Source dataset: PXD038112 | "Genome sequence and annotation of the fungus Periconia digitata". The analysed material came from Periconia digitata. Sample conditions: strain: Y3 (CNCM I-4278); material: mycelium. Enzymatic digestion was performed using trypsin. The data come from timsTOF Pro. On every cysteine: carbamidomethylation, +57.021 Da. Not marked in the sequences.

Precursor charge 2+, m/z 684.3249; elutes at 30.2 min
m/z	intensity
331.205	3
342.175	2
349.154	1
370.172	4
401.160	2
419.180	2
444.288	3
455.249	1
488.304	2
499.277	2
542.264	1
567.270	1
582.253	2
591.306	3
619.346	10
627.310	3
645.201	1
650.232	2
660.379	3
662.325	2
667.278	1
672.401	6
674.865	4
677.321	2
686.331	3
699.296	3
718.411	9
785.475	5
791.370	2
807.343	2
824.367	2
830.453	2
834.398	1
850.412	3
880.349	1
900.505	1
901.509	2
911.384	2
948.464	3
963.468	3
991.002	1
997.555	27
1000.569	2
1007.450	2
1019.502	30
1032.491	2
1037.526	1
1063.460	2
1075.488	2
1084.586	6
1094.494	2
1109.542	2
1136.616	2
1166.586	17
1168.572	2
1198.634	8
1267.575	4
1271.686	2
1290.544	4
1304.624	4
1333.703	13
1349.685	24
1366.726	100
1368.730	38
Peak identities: b3 349.154, y4 488.304, y5 619.346, y11^2 627.310, b6 650.232, y6 718.411, b8 880.349, y9 1019.502, b10-NH3 1075.488, y10 1166.586
Putative peptide: NSFGDEVMLVEK
Certainty: firm
Lower-ranked matches: none
Theoretical neutral mass: 1366.6439 Da
Precursor mass error: -6.3 ppm
Share of listed intensity explained: 19%
Bonds covered: 6 of 11
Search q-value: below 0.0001
Source protein: Uncharacterized protein (PDIGIT_LOCUS14472, A0A9W4UUN9)
Protein positions: 219-230